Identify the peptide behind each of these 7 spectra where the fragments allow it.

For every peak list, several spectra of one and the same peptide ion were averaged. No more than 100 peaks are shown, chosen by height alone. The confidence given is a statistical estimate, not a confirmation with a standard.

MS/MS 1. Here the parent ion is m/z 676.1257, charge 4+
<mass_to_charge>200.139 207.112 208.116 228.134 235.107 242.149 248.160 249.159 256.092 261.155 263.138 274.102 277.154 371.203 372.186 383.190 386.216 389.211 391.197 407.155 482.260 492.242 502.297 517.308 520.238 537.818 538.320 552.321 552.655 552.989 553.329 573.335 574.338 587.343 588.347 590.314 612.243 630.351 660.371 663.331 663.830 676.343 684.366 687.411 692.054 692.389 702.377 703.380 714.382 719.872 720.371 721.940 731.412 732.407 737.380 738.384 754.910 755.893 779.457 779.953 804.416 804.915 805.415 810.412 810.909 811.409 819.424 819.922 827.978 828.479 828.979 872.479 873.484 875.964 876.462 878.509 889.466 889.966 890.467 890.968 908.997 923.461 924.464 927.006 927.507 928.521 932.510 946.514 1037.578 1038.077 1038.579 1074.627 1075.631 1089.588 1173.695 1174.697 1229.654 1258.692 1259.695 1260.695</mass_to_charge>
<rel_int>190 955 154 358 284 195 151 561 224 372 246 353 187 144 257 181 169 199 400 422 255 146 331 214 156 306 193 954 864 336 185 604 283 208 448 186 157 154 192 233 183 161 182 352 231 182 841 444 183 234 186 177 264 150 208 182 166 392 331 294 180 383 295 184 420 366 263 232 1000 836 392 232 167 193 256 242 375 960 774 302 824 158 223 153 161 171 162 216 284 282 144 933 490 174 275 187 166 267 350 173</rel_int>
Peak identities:
878.509 y7
1074.627 y9 +PV
537.818 y9++
1173.695 y10 +V
721.940 y13++ +GLV
779.457 y14++ +N(+0.98)
827.978 y15++ +P
552.321 y15+++
277.154 b2 +YI
927.006 y17-H2O++
714.382 b7-H2O
249.159 a2
228.134 int. GVA
383.190 int. PN(+0.98)GL
391.197 int. FKD
482.260 int. PN(+0.98)GLV
538.320 y9++ isotope
552.655 y15+++ isotope
552.989 y15+++ 2nd isotope
553.329 y15+++ 3rd isotope
779.953 y14++ isotope
828.479 y15++ isotope
828.979 y15++ 2nd isotope
927.507 y17-H2O++ isotope
1075.631 y9 isotope
1174.697 y10 isotope
Top candidate: YIN(+0.98)IGVAVDTPN(+0.98)GLVVPVFKDVNKK
Estimated probability: 99%
PTMs: deamidation on N3 and deamidation on N12; Taxon: Escherichia coli; Residues whose order the peaks leave open: Y1-I2, N3-T10, G13-V15, P17-V18, F19-K25

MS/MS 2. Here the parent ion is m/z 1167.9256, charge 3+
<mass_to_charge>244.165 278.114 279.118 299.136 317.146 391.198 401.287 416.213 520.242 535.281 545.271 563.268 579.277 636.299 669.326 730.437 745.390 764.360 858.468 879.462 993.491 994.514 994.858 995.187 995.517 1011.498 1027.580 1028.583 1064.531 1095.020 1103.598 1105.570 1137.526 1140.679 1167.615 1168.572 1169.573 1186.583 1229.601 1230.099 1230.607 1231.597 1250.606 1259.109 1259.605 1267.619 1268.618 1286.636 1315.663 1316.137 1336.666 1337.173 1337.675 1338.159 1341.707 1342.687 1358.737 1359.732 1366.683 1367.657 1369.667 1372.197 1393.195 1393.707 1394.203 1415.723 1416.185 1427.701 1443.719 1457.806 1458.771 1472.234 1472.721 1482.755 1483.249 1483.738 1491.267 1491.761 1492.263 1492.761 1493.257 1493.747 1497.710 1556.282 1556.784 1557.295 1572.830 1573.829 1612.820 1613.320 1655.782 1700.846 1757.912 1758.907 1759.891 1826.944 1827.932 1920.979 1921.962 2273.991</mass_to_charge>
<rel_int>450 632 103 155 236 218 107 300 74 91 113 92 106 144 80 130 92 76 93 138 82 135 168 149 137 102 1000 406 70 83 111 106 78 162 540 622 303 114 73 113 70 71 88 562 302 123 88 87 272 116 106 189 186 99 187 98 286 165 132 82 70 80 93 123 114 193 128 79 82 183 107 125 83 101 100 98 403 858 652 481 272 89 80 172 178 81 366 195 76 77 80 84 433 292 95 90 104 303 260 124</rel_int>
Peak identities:
1011.498 y8
1367.657 y11 +VQQ(+0.98)
1186.583 y19++
1286.636 y21++ +LS
1337.173 y22++ +T
1491.761 y25++ +PVI
1556.282 y26++ +E
1612.820 y27++ +I
278.114 b2 +YN
391.198 b3 +I
520.242 b4 +E
416.213 y7-NH3++
993.491 y8-H2O
1482.755 y25-H2O++
1250.606 b11-NH3
279.118 b2 isotope
1337.675 y22++ isotope
1338.159 y22++ 2nd isotope
1483.249 y25-H2O++ isotope
1483.738 y25-H2O++ 2nd isotope
1492.263 y25++ isotope
1492.761 y25++ 2nd isotope
1493.257 y25++ 3rd isotope
1556.784 y26++ isotope
1557.295 y26++ 2nd isotope
1613.320 y27++ isotope
Top candidate: YNIEPVITLSHFEMPLHLVQQ(+0.98)YGSWTNRK
Estimated probability: 50%
Other possibilities: YNIEPVITLSHFEMPLHLVQ(+0.98)QYGSWTNRK - 40%
Taxon: Escherichia coli

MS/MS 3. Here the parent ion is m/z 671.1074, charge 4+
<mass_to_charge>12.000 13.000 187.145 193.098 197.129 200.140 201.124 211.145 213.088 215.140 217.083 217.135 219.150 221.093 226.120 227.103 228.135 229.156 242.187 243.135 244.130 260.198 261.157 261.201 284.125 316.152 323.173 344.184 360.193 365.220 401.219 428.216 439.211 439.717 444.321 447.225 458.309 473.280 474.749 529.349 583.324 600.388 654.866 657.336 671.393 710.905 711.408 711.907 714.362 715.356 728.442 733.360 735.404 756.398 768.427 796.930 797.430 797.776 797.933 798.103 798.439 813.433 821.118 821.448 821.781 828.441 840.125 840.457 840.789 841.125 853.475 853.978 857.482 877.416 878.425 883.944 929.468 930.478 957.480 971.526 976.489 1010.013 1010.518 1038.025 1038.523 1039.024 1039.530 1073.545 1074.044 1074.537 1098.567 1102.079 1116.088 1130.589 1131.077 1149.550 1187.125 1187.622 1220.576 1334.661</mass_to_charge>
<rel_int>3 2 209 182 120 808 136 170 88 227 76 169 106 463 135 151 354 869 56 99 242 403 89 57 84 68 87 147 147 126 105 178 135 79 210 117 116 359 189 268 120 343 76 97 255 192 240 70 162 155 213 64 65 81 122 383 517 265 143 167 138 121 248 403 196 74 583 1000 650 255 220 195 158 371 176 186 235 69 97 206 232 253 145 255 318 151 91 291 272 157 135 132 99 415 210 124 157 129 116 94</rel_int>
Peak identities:
260.198 y2 +IK
187.145 y3++ +I
444.321 y4 +A
710.905 y12++
768.427 y13++ +D
796.930 y14++ +G
853.475 y15++ +L
735.404 y19+++
797.430 y21+++ +SV
821.118 y22+++ +A
840.125 y23+++ +G
221.093 b2 +YG
877.416 b8
439.211 b8++
976.489 b9 +V
242.187 y2-H2O
1187.125 y21-NH3++
193.098 a2
447.225 int. FIDA
261.201 y2 isotope
439.717 b8++ isotope
711.408 y12++ isotope
711.907 y12++ 2nd isotope
797.776 y21+++ isotope
798.103 y21+++ 2nd isotope
798.439 y21+++ 3rd isotope
821.448 y22+++ isotope
821.781 y22+++ 2nd isotope
840.457 y23+++ isotope
840.789 y23+++ 2nd isotope
841.125 y23+++ 3rd isotope
853.978 y15++ isotope
878.425 b8 isotope
1187.622 y21-NH3++ isotope
Top candidate: YGASVRQDVLGDLMSRNFIDAIIK
Estimated probability: 99%
PTMs: none; Taxon: Escherichia coli; Residues whose order the peaks leave open: S4-V5, R6-D8, L13-D20, I23-K24

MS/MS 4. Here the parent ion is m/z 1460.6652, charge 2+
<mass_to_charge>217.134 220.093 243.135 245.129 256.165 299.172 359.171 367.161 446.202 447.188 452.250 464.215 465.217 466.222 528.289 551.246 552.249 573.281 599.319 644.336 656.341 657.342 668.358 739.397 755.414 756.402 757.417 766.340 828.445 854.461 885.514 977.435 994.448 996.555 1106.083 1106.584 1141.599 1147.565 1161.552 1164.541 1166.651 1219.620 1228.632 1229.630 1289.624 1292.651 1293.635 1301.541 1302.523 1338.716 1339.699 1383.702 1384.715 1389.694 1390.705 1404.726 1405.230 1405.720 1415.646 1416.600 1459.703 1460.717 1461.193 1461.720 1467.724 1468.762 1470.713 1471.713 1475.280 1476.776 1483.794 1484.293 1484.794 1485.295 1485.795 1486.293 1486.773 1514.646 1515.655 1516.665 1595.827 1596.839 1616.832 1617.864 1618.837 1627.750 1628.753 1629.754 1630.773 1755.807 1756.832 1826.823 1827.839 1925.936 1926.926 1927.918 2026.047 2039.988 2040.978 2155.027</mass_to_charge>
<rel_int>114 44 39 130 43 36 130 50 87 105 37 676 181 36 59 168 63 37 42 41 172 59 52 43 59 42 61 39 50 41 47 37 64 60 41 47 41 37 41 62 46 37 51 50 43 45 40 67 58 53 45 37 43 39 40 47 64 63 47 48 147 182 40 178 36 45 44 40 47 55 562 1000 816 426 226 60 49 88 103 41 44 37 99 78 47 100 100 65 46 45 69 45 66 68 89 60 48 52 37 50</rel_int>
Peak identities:
220.093 y2 +NS
367.161 y3 +F
464.215 y4 +P
551.246 y5 +S
1293.635 y12
1301.541 b12
1514.646 b14 +NV
1627.750 b15 +I
1755.807 b16 +Q
1826.823 b17 +A
1925.936 b18 +V
446.202 y4-H2O
447.188 y4-NH3
977.435 y9-H2O
1147.565 y11-H2O
1389.694 y13-NH3
299.172 int. ALN
359.171 int. PFN
465.217 y4 isotope
466.222 y4 2nd isotope
552.249 y5 isotope
1302.523 b12 isotope
1390.705 y13-NH3 isotope
1515.655 b14 isotope
1516.665 b14 2nd isotope
1628.753 b15 isotope
1629.754 b15 2nd isotope
1630.773 b15 3rd isotope
1756.832 b16 isotope
1827.839 b17 isotope
1926.926 b18 isotope
1927.918 b18 2nd isotope
Top candidate: YATDDNNHEGALNVIQAVLDN(+0.98)TSPFNS
Estimated probability: 35%
Other possibilities: YATDDNNHEGALNVIQ(+0.98)AVLDNTSPFNS - 30%; YATDDNNHEGALN(+0.98)VIQAVLDNTSPFNS - 25%
Taxon: Escherichia coli

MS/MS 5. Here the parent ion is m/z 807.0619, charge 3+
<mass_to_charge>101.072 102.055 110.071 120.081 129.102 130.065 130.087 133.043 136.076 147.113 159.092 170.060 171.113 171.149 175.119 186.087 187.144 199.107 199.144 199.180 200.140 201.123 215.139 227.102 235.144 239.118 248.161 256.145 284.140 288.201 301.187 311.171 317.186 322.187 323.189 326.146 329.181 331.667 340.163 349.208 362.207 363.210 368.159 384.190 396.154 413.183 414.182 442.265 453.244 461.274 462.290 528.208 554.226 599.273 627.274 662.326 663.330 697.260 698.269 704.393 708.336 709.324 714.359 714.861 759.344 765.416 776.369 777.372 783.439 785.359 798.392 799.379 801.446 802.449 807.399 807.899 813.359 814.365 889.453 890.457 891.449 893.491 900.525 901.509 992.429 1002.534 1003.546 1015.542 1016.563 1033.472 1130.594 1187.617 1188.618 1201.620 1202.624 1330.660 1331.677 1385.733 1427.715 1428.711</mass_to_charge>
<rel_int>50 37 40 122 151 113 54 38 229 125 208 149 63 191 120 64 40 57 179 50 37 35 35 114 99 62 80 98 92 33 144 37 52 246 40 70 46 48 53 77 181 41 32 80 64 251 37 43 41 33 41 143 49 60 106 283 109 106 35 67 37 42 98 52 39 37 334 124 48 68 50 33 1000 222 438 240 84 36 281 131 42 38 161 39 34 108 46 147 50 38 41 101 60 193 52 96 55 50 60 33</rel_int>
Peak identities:
175.119 y1 +R
322.187 y2 +F
662.326 y5 +PQD
331.667 y5++
776.369 y6 +N
889.453 y7 +I
1002.534 y8 +L
1130.594 y9 +Q
1187.617 y10 +G
199.144 b2 +VV
362.207 b3 +Y
461.274 b4 +V
708.336 b6 +C(+57.02)S
759.344 y6-NH3
799.379 y14-NH3++
171.149 a2
340.163 int. NPQ
384.190 int. PTGQ
453.244 int. INPQ
101.072 imm Q
120.081 imm F
133.043 imm C(cam)
136.076 imm Y
323.189 y2 isotope
363.210 b3 isotope
663.330 y5 isotope
777.372 y6 isotope
890.457 y7 isotope
891.449 y7 2nd isotope
1003.546 y8 isotope
1188.618 y10 isotope
Top candidate: VVYVC(+57.02)SPNN(+0.98)PTGQLINPQDFR
Estimated probability: 50%
Other possibilities: VVYVC(+57.02)SPN(+0.98)NPTGQLINPQDFR - 45%
Taxon: Escherichia coli

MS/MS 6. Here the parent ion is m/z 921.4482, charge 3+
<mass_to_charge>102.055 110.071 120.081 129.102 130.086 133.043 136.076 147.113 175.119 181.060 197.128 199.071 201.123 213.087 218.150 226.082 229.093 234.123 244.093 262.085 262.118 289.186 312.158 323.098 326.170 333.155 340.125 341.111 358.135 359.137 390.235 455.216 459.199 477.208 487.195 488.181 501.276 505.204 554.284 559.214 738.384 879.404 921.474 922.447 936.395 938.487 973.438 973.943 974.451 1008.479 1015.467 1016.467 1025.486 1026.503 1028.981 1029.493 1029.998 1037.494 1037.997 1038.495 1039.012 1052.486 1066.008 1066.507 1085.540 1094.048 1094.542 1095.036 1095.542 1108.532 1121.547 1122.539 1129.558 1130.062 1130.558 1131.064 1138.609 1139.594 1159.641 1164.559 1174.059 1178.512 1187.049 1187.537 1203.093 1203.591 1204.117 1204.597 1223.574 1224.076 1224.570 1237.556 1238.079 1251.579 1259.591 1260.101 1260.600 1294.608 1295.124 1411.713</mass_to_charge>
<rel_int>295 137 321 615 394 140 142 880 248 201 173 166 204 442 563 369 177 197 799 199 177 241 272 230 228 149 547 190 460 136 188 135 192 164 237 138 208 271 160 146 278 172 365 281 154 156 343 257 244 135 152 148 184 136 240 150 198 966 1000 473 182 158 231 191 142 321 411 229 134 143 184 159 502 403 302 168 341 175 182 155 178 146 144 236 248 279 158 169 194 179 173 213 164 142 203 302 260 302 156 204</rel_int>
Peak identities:
147.113 y1 +K
218.150 y2 +A
289.186 y3 +A
390.235 y4 +T
1037.494 y20++
1094.048 y21++ +L
1129.558 y22++ +A
1203.093 y23++ +F
244.093 b2 +EN
358.135 b3 +N
505.204 b4 +F
129.102 y1-H2O
130.086 y1-NH3
201.123 y2-NH3
1028.981 y20-NH3++
1085.540 y21-NH3++
226.082 b2-H2O
340.125 b3-H2O
341.111 b3-NH3
487.195 b4-H2O
488.181 b4-NH3
559.214 b5-NH3
102.055 a1
477.208 a4
229.093 int. NN
234.123 int. NF-CO
262.118 int. NF
333.155 int. NFA
120.081 imm F
133.043 imm C(cam)
359.137 b3 isotope
1029.493 y20-NH3++ isotope
1029.998 y20-NH3++ 2nd isotope
1037.997 y20++ isotope
1038.495 y20++ 2nd isotope
1039.012 y20++ 3rd isotope
1094.542 y21++ isotope
1095.036 y21++ 2nd isotope
1095.542 y21++ 3rd isotope
1130.062 y22++ isotope
1130.558 y22++ 2nd isotope
1131.064 y22++ 3rd isotope
1203.591 y23++ isotope
Top candidate: ENNFALPAVNC(+57.02)VGTD(+43.99)SINAVLETAAK
Estimated probability: 90%
PTMs: carbamidomethylation on C11 and carboxylation on D15; Taxon: Escherichia coli; Residues whose order the peaks leave open: E1-N2, P7-E22

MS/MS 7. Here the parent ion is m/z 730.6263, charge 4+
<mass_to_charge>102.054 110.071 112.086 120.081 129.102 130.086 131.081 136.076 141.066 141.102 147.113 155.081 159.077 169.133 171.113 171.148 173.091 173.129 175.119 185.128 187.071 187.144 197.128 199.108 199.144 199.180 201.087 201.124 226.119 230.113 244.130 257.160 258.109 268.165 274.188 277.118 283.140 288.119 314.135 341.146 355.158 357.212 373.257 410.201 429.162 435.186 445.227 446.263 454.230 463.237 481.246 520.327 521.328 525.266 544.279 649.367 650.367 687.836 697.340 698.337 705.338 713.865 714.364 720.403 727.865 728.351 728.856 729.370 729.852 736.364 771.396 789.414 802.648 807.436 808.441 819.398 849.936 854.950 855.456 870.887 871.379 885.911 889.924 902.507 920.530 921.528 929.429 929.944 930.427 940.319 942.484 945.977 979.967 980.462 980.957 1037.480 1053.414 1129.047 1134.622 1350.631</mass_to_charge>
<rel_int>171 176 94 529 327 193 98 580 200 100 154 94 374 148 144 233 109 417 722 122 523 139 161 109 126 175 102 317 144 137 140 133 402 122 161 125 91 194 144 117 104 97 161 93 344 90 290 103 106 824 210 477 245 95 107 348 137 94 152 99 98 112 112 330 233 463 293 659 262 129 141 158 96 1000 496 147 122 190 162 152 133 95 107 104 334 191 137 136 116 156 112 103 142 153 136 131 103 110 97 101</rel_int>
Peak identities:
175.119 y1 +R
274.188 y2 +V
373.257 y3 +V
520.327 y4 +F
649.367 y5 +E
720.403 y6 +A
807.436 y7 +S
920.530 y8 +L
1134.622 y10 +DV
187.071 b2 +AD
258.109 b3 +A
257.160 y2-NH3
902.507 y8-H2O
525.266 b6-H2O
159.077 a2
230.113 a3
226.119 int. AAT-H2O
244.130 int. AAT
288.119 int. SAE
314.135 int. PTD
357.212 int. AATL
429.162 int. PTDD
435.186 int. SAEF
102.054 imm E
112.086 imm R-NH3
120.081 imm F
521.328 y4 isotope
650.367 y5 isotope
808.441 y7 isotope
921.528 y8 isotope
Top candidate: ADAATLLTLLTSDDAPTDDVLSAEFVVR
Estimated probability: 90%
PTMs: none; Residues whose order the peaks leave open: A1-D2, A4-D18, D19-V20

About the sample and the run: The sample was sourced from Escherichia coli. Tandem mass spectra were obtained by HCD.